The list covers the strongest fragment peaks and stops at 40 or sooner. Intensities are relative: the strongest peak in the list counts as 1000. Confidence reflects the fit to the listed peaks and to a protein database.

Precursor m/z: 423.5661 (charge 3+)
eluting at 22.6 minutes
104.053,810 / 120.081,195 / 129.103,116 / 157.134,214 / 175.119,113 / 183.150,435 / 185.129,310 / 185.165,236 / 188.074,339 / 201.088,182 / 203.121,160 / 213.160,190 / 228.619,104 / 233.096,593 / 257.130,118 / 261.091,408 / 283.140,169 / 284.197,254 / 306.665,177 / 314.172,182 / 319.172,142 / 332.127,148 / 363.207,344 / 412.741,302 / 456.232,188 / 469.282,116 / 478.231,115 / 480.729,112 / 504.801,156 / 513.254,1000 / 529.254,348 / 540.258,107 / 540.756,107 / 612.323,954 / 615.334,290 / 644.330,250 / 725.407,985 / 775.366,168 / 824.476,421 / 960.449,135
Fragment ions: 175.119: y1 | 319.172: y3 | 456.232: y4 | 228.619: y4++ | 513.254: y5 | 257.130: y5++ | 612.323: y6 | 306.665: y6++ | 725.407: y7 | 363.207: y7++ | 824.476: y8 | 412.741: y8++ | 469.282: y9++ | 504.801: y10++ | 261.091: b2 | 332.127: b3 | 233.096: a2 | 157.134: AL-CO internal | 185.129: AL internal | 185.165: LV-CO internal | 201.088: EA internal | 213.160: LV internal | 284.197: ALV internal | 314.172: EAL internal | 104.053: Imm-M
ID: MEALVLVGHGSR
Match confidence: 99%
Runners-up: n/a
Error: +4.5 ppm
Intensity explained: 74%
Cleavages seen: 9 of 11
Protein match: Sirohydrochlorin cobaltochelatase (cbiX, P61819)
Protein positions: 1-12
Measured neutral mass: 1267.676 Da

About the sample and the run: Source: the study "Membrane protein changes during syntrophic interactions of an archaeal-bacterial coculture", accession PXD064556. Organisms in this study: Nitratidesulfovibrio vulgaris str. Hildenborough and Methanococcus maripaludis S2. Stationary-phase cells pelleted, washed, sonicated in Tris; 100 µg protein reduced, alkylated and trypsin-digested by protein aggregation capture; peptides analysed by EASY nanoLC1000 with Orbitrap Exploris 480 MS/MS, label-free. The sample: treatment: monoculture; material: whole cells; medium: CCMA medium, anaerobic, 37 °C; time: stationary phase. Proteolysis was carried out with trypsin. How were the spectra acquired? On Orbitrap Exploris 480, using HCD.